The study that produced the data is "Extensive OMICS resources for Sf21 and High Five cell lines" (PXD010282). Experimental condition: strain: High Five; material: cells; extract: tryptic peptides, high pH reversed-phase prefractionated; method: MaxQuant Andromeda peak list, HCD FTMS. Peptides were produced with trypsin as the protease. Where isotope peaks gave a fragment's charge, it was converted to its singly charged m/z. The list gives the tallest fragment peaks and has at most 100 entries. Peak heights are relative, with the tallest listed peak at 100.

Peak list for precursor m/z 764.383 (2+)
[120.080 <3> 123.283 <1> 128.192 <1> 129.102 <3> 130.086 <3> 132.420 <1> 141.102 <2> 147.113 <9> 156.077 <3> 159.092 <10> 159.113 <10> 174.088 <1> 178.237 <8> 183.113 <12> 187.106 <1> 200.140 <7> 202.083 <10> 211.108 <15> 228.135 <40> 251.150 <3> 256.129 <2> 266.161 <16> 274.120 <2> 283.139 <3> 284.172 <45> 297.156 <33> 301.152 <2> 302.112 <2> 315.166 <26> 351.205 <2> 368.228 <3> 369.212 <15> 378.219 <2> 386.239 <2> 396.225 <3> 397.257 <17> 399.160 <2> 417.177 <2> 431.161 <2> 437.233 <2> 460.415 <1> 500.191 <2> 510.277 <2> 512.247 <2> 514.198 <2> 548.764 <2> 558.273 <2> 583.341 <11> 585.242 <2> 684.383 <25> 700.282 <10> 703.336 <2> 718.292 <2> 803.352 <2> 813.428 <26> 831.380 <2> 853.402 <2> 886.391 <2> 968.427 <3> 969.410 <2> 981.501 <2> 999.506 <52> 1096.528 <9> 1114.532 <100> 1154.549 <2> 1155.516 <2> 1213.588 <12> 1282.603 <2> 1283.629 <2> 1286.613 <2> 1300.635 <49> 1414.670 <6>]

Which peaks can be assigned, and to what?
y1 = 147.113; y2 = 284.172; y3 = 397.257; y4 = 583.341; y5 = 684.383; y6 = 813.428; y7 = 999.506; y8 = 1114.532; y10 = 1300.635; y11 = 1414.670; b2 = 228.135; b3 = 315.166; y1-18 = 129.102; y1-17 = 130.086; y2-18 = 266.161; y7-18 = 981.501; y8-18 = 1096.528; y8-18(2+) = 548.764; b2-17 = 211.108; b3-18 = 297.156; b4-18 = 396.225; a2 = 200.140; internal SV-28 = 159.113; internal NS-28 = 174.088; internal SV = 187.106; internal NS = 202.083; internal LH = 251.150; internal DW-28 = 274.120; internal NSV-18 = 283.139; internal NSV = 301.152; internal DW = 302.112; internal WET = 417.177; internal WLH = 437.233; imm W = 159.092

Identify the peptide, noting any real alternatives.
LNSVDWETWLHK (confidence 0.99)

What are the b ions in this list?
b2 and b3.

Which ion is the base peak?
You are looking at y8 at m/z 1114.532, which corresponds to the last 8 residues (DWETWLHK), charge 1+.

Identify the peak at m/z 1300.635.
The annotation at m/z 1300.635 is y10, which stands for the last 10 residues (SVDWETWLHK), charge 1+.